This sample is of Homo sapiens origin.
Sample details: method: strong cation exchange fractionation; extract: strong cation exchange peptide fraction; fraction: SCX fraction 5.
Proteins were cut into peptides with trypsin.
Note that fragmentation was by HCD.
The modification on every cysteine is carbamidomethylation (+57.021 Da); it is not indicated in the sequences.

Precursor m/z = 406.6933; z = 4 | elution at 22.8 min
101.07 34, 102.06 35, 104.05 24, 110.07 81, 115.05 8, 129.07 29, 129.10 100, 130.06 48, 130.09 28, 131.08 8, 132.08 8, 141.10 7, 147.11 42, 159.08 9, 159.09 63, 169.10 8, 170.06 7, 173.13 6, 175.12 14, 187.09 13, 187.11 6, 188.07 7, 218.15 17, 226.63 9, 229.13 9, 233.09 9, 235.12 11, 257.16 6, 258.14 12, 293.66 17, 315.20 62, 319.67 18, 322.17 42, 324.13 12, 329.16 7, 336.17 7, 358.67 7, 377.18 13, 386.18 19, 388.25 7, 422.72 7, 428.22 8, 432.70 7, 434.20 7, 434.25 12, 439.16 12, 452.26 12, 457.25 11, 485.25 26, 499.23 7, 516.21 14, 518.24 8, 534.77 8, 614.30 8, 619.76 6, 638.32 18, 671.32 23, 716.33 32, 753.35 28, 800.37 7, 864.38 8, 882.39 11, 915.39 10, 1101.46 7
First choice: AGGDRVWEDGEHPAK
ID confidence: very high
Modifications: none
Monoisotopic mass: 1622.7437 Da
Precursor mass error: +0.2 ppm
Share of listed intensity explained: 63%
Source protein: Pseudouridylate synthase 1 homolog (PUS1, Q9Y606)
Precursor neutral mass: 1622.744 Da
What each peak is: 101.07 is a2; 102.06 is imm. E; 110.07 is imm. H; 115.05 is int(GG); 129.07 is b2; 129.10 is y1-H2O; 130.09 is y1-NH3; 141.10 is int(PA-CO); 147.11 is y1; 159.09 is imm. W; 169.10 is int(PA); 218.15 is y2; 226.63 is y4^2+; 235.12 is int(HP); 315.20 is y3; 319.67 is y6^2+; 324.13 is int(GEH); 329.16 is int(GDR); 377.18 is y7^2+; 386.18 is int(GGDR); 428.22 is int(GDRV); 432.70 is y8-H2O^2+; 434.25 is y4-H2O; 439.16 is int(DGEH); 452.26 is y4; 499.23 is y13^3+; 518.24 is y14^3+; 638.32 is y6; 753.35 is y7; 864.38 is y8-H2O; 882.39 is y8